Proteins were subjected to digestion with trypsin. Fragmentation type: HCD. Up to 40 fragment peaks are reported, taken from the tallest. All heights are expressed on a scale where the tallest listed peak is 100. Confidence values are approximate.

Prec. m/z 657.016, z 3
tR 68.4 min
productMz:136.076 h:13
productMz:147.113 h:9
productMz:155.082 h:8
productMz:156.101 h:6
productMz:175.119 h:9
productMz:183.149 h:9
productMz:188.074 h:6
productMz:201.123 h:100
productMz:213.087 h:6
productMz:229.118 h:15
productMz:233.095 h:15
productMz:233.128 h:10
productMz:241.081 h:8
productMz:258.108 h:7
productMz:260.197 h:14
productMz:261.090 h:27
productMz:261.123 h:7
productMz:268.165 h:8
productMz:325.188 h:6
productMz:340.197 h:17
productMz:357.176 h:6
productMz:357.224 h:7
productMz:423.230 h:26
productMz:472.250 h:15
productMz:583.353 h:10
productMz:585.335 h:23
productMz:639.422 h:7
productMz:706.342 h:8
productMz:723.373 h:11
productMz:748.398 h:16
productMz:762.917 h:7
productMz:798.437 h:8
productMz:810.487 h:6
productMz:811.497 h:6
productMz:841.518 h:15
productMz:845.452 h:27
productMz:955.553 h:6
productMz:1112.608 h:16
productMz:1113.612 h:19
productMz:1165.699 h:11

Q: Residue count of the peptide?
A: Number of residues: 17.

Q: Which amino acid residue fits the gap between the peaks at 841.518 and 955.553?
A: The difference is 114.035, which corresponds to asparagine (N), residue mass 114.043.

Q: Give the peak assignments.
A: y1 +K at 147.113; y2 +I at 260.197; y7 at 841.518; y8 +N at 955.553; y10 +PL at 1165.699; y10++ at 583.353; y13++ +TEE at 762.917; y14++ +A at 798.437; b2 +ME at 261.090; a2 at 233.095; int PLN at 325.188; int QDI at 357.176

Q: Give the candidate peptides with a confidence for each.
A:
#1 MEIATEEPLNPIKQDIK, 0.99

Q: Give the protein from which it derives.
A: Inorganic pyrophosphatase 2, mitochondrial (Ppa2, Q91VM9), residues 101 to 117.

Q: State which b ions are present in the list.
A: b2.